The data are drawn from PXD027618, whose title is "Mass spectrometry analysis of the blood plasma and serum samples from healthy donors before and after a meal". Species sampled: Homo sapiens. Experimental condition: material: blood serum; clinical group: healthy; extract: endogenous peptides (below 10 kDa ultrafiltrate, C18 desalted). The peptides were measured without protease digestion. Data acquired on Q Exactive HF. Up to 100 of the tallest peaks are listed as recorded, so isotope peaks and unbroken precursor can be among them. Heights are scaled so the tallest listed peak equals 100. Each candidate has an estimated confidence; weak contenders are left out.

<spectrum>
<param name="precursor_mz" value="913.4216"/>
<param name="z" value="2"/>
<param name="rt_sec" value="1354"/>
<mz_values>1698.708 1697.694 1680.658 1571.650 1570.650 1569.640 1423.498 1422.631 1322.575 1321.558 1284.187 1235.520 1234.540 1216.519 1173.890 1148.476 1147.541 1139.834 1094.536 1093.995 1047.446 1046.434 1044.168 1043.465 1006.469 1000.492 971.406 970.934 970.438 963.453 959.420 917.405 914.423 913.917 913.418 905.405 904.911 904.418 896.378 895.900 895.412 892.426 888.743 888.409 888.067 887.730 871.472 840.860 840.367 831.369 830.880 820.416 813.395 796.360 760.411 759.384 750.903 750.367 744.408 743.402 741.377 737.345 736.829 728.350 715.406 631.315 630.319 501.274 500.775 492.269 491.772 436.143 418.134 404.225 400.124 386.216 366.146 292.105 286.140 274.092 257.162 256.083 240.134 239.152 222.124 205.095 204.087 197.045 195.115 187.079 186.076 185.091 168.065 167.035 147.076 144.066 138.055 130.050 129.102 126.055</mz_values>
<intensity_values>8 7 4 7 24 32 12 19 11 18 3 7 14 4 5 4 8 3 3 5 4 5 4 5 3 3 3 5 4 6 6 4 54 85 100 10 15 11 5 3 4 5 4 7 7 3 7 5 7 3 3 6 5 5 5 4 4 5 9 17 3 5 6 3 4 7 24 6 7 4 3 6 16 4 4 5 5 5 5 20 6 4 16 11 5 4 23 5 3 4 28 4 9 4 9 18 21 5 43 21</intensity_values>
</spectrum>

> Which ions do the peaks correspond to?
ion	m/z
y7	796.360
y8	959.420
y9	1046.434
y10	1147.541
y11	1234.540
y12	1321.558
y13	1422.631
y14	1569.640
y15	1697.694
b2	257.162
b3	404.225
b13²⁺	736.829
b15²⁺	830.880
y11-H2O	1216.519
y15-NH3	1680.658
y15-H2O²⁺	840.367
b2-H2O	239.152
b2-NH3	240.134
b3-H2O	386.216
b13-NH3²⁺	728.350
precursor-H2O²⁺	904.418
precursor-NH3²⁺	904.911
precursor²⁺	913.418
b15²⁺ M+1	831.369
y15-H2O²⁺ M+1	840.860
precursor-NH3²⁺ M+1	905.405
precursor²⁺ M+1	913.917
precursor²⁺ M+2	914.423
y9 M+1	1047.446
y12 M+1	1322.575
y14 M+1	1570.650
y14 M+2	1571.650
y15 M+1	1698.708

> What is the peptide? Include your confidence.
KQFTSSTSYNRGDSTF, almost certain

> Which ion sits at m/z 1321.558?
The peak at m/z 1321.558 is the ion y12, which here means the last 12 residues (SSTSYNRGDSTF), charge 1+.

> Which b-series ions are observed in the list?
b2, b3, b13 and b15.